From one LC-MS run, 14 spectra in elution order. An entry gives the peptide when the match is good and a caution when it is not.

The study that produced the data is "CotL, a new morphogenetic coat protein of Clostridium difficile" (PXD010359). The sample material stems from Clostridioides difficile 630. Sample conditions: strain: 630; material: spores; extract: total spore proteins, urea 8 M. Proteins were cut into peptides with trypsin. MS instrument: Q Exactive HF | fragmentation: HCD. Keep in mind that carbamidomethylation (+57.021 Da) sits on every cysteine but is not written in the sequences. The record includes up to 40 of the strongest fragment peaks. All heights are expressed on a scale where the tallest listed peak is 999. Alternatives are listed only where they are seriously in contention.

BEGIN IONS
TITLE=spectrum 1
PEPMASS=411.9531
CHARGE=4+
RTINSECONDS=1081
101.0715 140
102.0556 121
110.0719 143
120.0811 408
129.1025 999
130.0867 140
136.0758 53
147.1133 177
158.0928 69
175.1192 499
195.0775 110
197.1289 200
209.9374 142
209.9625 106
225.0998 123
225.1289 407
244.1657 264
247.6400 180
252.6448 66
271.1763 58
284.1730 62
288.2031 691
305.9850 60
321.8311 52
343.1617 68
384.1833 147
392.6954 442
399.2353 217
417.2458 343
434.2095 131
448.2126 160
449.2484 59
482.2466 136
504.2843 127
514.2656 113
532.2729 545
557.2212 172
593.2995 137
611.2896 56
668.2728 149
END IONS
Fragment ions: none made
Rank 1: unidentified
Observed mass: 1643.783 Da

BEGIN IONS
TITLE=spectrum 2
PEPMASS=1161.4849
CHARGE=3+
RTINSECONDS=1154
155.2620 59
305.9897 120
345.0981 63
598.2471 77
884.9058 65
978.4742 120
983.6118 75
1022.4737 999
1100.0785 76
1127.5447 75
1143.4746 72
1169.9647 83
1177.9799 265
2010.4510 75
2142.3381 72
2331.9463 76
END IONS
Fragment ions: none made
Rank 1: no peptide assigned
Observed mass: 3481.433 Da

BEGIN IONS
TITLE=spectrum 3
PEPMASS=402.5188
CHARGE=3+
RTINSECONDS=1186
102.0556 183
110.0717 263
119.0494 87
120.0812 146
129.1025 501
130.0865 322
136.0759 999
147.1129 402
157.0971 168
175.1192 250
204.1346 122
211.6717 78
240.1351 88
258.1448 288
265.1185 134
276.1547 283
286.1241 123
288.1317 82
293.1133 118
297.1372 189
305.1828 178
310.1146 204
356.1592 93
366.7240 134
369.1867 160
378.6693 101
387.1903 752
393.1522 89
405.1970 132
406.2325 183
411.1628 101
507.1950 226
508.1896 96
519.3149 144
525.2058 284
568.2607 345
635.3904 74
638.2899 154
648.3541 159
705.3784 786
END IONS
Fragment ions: {"147.1129": "y1+ +K", "276.1547": "y2+ +E", "405.1970": "y3+ +E", "568.2607": "y4+ +Y", "310.1146": "b3+ +DGH", "411.1628": "b4+ +T", "525.2058": "b5+ +N", "638.2899": "b6+ +L", "129.1025": "y1-H2O+", "130.0865": "y1-NH3+", "258.1448": "y2-H2O+", "387.1903": "y3-H2O+", "393.1522": "b4-H2O+", "507.1950": "b5-H2O+", "265.1185": "int(YE-CO)", "293.1133": "int(YE)", "102.0556": "immonium E", "110.0717": "immonium H", "136.0759": "immonium Y"}
Rank 1: DGHTNLYEEK (0.99)
Elemental formula: C51H76N14O20 | Observed mass: 1204.535 Da

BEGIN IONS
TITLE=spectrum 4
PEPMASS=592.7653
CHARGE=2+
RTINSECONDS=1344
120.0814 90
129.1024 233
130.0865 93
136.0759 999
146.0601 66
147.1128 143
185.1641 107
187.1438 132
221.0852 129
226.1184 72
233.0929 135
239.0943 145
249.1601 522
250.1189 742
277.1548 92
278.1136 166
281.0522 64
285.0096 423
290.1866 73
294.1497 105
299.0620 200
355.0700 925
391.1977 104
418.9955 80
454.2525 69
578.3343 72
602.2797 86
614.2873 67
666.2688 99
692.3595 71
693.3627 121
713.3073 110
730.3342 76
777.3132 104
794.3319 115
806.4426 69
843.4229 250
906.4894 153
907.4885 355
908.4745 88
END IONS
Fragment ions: {"147.1128": "y1+ +K", "294.1497": "y2+ +M[Oxidation]", "666.2688": "y5+ +NEE", "794.3319": "y6+ +Q", "278.1136": "b2+ +NY", "391.1977": "b3+ +L", "129.1024": "y1-H2O+", "130.0865": "y1-NH3+", "602.2797": "y5-CH4SO+", "730.3342": "y6-CH4SO+", "777.3132": "y6-NH3+", "843.4229": "y7-CH4SO+", "250.1189": "a2+", "136.0759": "immonium Y"}
Rank 1: NYLQNEEM[Oxidation]K (0.80)
Observed mass: 1183.516 Da

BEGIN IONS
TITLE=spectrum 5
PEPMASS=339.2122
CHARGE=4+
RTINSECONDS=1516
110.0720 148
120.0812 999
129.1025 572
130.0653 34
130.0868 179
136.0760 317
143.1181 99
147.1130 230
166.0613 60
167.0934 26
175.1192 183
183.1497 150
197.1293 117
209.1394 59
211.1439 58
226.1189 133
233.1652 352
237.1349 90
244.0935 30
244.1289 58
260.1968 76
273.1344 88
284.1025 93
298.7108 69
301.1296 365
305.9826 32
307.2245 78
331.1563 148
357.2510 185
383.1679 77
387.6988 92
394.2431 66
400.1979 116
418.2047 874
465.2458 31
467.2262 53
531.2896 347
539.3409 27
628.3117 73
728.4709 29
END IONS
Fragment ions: {"147.1130": "y1+ +K", "260.1968": "y2+ +I", "357.2510": "y3+ +P", "307.2245": "y5++ +KK", "728.4709": "y6+ +D", "539.3409": "y9++ +HVL", "129.1025": "y1-H2O+", "130.0868": "y1-NH3+", "298.7108": "y5-NH3++", "110.0720": "immonium H", "136.0760": "immonium Y"}
Rank 1: IYHVLDKKPIK (0.95)
Elemental formula: C65H108N16O15 | Observed mass: 1352.820 Da

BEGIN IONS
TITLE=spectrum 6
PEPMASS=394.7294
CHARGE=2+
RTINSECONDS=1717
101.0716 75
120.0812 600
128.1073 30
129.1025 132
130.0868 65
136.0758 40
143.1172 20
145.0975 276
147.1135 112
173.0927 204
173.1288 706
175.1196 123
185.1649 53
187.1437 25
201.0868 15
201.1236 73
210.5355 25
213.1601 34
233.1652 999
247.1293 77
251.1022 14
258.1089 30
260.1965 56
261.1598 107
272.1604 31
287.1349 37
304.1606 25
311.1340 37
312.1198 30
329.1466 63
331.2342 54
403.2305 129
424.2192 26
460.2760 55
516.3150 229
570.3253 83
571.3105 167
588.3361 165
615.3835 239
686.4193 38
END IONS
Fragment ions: {"147.1135": "y1+ +K", "260.1965": "y2+ +L", "331.2342": "y3+ +A", "460.2760": "y4+ +E", "588.3361": "y5+ +Q", "201.1236": "b2+ +SL", "129.1025": "y1-H2O+", "130.0868": "y1-NH3+", "570.3253": "y5-H2O+", "571.3105": "y5-NH3+", "173.1288": "a2+", "311.1340": "int(QEA-H2O)", "329.1466": "int(QEA)", "101.0716": "immonium Q"}
Rank 1: SLQEALK (0.95)
Elemental formula: C34H61N9O12 | Observed mass: 787.444 Da

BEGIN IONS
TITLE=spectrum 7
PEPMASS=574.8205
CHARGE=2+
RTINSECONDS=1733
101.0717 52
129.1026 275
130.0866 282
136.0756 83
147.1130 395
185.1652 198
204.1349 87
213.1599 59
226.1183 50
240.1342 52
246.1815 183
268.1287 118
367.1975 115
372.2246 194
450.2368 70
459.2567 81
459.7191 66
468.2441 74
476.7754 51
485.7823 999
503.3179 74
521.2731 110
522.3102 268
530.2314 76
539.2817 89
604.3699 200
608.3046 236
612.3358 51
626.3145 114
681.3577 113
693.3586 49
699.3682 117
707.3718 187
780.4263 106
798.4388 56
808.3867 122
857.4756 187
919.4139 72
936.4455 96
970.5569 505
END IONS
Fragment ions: none made
Rank 1: unidentified
Observed mass: 1147.626 Da

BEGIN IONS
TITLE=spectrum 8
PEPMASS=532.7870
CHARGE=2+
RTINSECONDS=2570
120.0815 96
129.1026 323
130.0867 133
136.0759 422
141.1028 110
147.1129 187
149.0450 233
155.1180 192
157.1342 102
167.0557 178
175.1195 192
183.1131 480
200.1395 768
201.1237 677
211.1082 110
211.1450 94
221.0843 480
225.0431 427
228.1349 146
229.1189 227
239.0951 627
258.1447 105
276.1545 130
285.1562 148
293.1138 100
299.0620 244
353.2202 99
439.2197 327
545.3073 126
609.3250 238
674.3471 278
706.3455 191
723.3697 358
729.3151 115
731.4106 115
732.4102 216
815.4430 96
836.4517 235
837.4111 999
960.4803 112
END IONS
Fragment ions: {"147.1129": "y1+ +K", "276.1545": "y2+ +E", "439.2197": "y3+ +Y", "609.3250": "y5+ +GI", "723.3697": "y6+ +N", "836.4517": "y7+ +L", "229.1189": "b2+ +EV", "129.1026": "y1-H2O+", "130.0867": "y1-NH3+", "258.1447": "y2-H2O+", "706.3455": "y6-NH3+", "211.1082": "b2-H2O+", "201.1237": "a2+", "285.1562": "int(LNG)", "136.0759": "immonium Y"}
Rank 1: EVLNGIYEK (0.95)
Elemental formula: C48H77N11O16 | Observed mass: 1063.559 Da

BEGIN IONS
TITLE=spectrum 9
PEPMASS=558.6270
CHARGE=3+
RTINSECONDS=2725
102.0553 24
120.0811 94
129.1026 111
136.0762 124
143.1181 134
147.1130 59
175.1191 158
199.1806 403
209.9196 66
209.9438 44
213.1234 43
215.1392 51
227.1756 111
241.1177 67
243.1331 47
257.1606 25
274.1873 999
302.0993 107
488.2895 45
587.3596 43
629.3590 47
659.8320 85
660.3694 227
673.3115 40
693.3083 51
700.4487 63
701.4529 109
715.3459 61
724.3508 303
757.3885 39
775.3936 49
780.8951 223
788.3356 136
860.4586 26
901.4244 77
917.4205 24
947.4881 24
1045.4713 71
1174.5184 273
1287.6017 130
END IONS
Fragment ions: {"175.1191": "y1+ +R", "274.1873": "y2+ +V", "660.3694": "y6+", "775.3936": "y7+ +D", "659.8320": "y11++", "724.3508": "y12++ +E", "780.8951": "y13++ +L", "227.1756": "b2+ +IL", "257.1606": "y2-NH3+", "757.3885": "y7-H2O+", "715.3459": "y12-H2O++", "199.1806": "a2+", "215.1392": "int(LE-CO)", "243.1331": "int(LE)", "102.0553": "immonium E"}
Rank 1: ILEQCVRDTGIDVR (0.98)
Elemental formula: C69H120N22O24S | Observed mass: 1672.859 Da

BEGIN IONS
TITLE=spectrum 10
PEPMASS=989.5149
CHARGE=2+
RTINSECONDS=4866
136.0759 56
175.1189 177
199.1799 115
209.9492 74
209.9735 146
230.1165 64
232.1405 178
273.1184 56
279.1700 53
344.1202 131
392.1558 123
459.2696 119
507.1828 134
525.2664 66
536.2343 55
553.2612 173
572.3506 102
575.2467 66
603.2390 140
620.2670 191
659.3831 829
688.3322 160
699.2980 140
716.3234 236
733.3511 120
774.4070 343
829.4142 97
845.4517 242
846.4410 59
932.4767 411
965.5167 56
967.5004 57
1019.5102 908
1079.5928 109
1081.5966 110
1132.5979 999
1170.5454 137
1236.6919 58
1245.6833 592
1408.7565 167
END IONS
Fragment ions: {"175.1189": "y1+ +R", "232.1405": "y2+ +G", "392.1558": "b4+", "932.4767": "b9+", "1019.5102": "b10+ +S", "1132.5979": "b11+ +L", "136.0759": "immonium Y"}
Rank 1: YGNGRGTIISLKDSFHGR (0.70)
Observed mass: 1977.015 Da

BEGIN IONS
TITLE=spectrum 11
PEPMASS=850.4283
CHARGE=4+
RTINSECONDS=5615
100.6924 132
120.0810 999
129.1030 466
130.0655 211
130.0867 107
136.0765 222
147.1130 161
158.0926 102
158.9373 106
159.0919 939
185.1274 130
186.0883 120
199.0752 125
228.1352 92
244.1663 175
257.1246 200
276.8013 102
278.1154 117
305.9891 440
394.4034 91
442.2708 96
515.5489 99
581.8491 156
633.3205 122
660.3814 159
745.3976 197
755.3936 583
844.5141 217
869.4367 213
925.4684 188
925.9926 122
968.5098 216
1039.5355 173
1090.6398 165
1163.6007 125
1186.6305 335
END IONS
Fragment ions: none made
Rank 1: unidentified
Observed mass: 3397.684 Da

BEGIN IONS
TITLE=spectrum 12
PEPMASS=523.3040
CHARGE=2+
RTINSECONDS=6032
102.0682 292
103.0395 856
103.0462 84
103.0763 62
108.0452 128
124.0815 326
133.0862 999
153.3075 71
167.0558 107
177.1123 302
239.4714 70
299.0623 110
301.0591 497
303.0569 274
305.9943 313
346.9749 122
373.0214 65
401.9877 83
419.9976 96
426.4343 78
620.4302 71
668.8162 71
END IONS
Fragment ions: none made
Rank 1: no confident match
Observed mass: 1044.593 Da

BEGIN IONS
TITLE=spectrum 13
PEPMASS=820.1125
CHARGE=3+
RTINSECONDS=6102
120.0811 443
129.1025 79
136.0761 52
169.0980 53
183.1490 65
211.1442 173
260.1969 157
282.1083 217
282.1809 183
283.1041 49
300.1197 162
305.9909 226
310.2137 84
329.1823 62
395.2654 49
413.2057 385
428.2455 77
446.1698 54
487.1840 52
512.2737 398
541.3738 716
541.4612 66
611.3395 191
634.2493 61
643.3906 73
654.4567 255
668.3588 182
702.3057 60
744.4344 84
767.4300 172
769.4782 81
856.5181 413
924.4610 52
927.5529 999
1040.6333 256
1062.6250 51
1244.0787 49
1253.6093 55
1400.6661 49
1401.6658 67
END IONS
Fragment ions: none made
Rank 1: not identified
Observed mass: 2457.316 Da

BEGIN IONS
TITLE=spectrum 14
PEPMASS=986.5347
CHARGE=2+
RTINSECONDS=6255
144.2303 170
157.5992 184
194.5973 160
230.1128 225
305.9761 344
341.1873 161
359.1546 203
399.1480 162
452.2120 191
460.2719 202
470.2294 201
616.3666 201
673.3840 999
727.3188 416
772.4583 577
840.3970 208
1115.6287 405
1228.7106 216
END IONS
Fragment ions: {"460.2719": "y4+", "616.3666": "y6+ +GV", "673.3840": "y7+ +G", "772.4583": "y8+ +V", "1115.6287": "y11+ +TEI", "1228.7106": "y12+ +I", "470.2294": "b5-NH3+", "727.3188": "b7-NH3+", "840.3970": "b8-NH3+", "230.1128": "int(TQ)", "359.1546": "int(TQE)"}
Rank 1: QSAVTQEITEIVGGVEALK (0.90)
Elemental formula: C85H146N22O31 | Observed mass: 1971.055 Da